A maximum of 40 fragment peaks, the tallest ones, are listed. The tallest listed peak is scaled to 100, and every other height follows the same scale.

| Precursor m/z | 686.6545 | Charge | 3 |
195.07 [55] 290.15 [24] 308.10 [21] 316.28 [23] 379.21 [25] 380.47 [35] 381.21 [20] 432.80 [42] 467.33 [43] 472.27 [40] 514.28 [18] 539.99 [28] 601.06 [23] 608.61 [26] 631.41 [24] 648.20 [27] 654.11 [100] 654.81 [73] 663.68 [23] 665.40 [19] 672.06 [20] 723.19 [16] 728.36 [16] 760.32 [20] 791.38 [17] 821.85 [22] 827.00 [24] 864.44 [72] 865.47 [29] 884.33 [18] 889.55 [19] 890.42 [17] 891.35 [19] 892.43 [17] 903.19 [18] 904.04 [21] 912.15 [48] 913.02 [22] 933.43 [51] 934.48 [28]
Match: HGLAHDEMK(+8)S(ph)PR(+10)EPGYK(+8)
Match probability: 99%
Modified residues: a heavy SILAC label on K9, phosphorylation on S10, a heavy SILAC label on R12 and a heavy SILAC label on K17; Theoretical neutral mass: 2056.9400 Da; Intensity explained: 67%; Order taken from the database: H1-G2, H5-D6, P11-E13, P14-K17
Assigned peaks: {"b2": 195.07, "b3-18": 290.15, "b3": 308.10, "b6^2": 316.28, "b4": 379.21, "b7^2": 380.47, "y7^2": 432.80, "y8-98^2": 467.33, "y4": 472.27, "b9^2": 514.28, "b6": 631.41, "p-98^3": 654.11, "y11-98^2": 665.40, "b7": 760.32, "y13-98^2": 791.38, "b15-98^2": 821.85, "y14-98^2": 827.00, "y7": 864.44, "y7+i": 865.47, "b8": 891.35, "y16-98^2": 912.15, "y8-98": 933.43, "y8-98+i": 934.48}

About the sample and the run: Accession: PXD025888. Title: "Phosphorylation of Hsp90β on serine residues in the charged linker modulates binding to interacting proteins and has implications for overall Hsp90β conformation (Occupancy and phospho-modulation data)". The sample analysed here came from Homo sapiens. Data acquired on Orbitrap Fusion. Fragments were measured at unit resolution, so match them within 0.5 m/z.